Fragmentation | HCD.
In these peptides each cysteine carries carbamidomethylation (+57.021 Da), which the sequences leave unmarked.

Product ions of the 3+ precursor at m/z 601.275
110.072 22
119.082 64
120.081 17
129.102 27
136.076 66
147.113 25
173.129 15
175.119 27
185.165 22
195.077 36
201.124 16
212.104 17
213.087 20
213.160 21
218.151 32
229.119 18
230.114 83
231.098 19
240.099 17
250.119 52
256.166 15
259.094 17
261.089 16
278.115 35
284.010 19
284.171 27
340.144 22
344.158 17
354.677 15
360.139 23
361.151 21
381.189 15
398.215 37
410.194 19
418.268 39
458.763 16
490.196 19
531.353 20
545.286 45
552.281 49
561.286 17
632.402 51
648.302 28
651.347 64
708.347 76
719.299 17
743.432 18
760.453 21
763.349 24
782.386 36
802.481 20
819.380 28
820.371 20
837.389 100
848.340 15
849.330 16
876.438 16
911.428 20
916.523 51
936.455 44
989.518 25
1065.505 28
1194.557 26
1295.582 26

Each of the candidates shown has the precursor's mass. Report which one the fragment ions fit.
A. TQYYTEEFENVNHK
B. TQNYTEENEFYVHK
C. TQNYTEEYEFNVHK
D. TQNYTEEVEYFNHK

TQNYTEEVEYFNHK (D).

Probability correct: 99%
Assignments:
| m/z | ion |
|---|---|
| 147.113 | y1 +K |
| 284.171 | y2 +H |
| 398.215 | y3 +N |
| 545.286 | y4 +F |
| 708.347 | y5 +Y |
| 354.677 | y5 2+ |
| 837.389 | y6 +E |
| 936.455 | y7 +V |
| 1065.505 | y8 +E |
| 1194.557 | y9 +E |
| 1295.582 | y10 +T |
| 648.302 | y10 2+ |
| 230.114 | b2 +TQ |
| 344.158 | b3 +N |
| 129.102 | y1-H2O |
| 381.189 | y3-NH3 |
| 819.380 | y6-H2O |
| 820.371 | y6-NH3 |
| 410.194 | y6-H2O 2+ |
| 212.104 | b2-H2O |
| 213.087 | b2-NH3 |
| 490.196 | b4-NH3 |
| 719.299 | b6-H2O |
| 848.340 | b7-H2O |
| 849.330 | b7-NH3 |
| 201.124 | internal EV-CO |
| 229.119 | internal EV |
| 231.098 | internal TE |
| 250.119 | internal NY-CO |
| 259.094 | internal EE |
| 278.115 | internal NY |
| 360.139 | internal TEE |
| 110.072 | Imm-H |
| 120.081 | Imm-F |
| 136.076 | Imm-Y |